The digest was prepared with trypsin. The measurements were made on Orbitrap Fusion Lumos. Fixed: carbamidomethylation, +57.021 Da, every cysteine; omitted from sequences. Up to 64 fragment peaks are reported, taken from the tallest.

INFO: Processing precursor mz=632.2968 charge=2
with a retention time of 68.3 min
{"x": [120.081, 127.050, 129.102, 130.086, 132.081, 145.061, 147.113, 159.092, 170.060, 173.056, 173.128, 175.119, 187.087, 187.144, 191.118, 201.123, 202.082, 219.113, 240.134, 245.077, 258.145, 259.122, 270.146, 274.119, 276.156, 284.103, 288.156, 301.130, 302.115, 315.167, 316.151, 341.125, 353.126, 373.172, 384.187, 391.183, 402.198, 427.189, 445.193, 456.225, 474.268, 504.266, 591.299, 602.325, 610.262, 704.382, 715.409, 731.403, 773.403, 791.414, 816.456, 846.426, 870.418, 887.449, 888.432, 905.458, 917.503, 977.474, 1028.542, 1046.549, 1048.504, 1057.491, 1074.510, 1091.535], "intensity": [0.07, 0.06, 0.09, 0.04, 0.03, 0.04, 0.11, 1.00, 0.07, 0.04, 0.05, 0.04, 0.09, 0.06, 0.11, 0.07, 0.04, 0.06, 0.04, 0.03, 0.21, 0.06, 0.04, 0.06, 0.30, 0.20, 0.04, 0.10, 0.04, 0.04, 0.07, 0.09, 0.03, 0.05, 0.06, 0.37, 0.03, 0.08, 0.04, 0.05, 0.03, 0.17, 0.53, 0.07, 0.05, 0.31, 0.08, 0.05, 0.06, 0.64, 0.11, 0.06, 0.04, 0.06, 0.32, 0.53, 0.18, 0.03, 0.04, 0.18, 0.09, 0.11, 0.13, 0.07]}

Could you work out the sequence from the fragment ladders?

With a charge of 2+, the precursor at m/z 632.2968 amounts to 1262.579 Da as a neutral molecule.

y ions, from the C-terminus, starting at water plus a proton (19.018):
y1 147.113: +128.095 = K
y2 276.156: +129.043 = E
y3 391.183: +115.027 = D
y4 504.266: +113.083 = L/I
y5 591.299: +87.033 = S
y6 704.382: +113.083 = L/I
y7 791.414: +87.032 = S
y8 905.458: +114.044 = N
y9 1091.535: +186.077 = W
From the last y ion to the whole peptide (MH+): 172.05 = tentatively D + G, order unknown

Putting the steps together: [172.05 Da]WNSLSLDEK. This is not a full sequence. Each L may be isoleucine.

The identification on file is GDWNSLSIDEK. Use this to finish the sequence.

The gap of 172.05 is GD, calculated 172.048.
The peptide's calculated mass is 1262.578 Da.

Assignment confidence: 99%
Fragment ions: 129.10 = y1-H2O; 130.09 = y1-NH3; 145.06 = a2; 147.11 = y1; 159.09 = imm(W); 173.06 = b2; 173.13 = int(SL-CO); 201.12 = int(SL); 202.08 = int(NS); 245.08 = int(DE); 258.15 = y2-H2O; 270.15 = int(SLS-H2O); 274.12 = int(DW-CO); 276.16 = y2; 288.16 = int(SLS); 301.13 = int(WN); 302.12 = int(DW); 315.17 = int(NSL); 316.15 = int(SID); 341.13 = b3-H2O; 373.17 = y3-H2O; 391.18 = y3; 402.20 = int(NSLS); 445.19 = int(SIDE); 504.27 = y4; 591.30 = y5; 704.38 = y6; 773.40 = y7-H2O; 791.41 = y7; 887.45 = y8-H2O; 888.43 = y8-NH3; 905.46 = y8; 1074.51 = y9-NH3; 1091.54 = y9
Likely interfering peptide: AFETTLQEGLR [z=2] - 175.12 = y1; 219.11 = b2; 474.27 = y4; 602.33 = y5; 715.41 = y6; 816.46 = y7; 917.50 = y8; 1046.55 = y9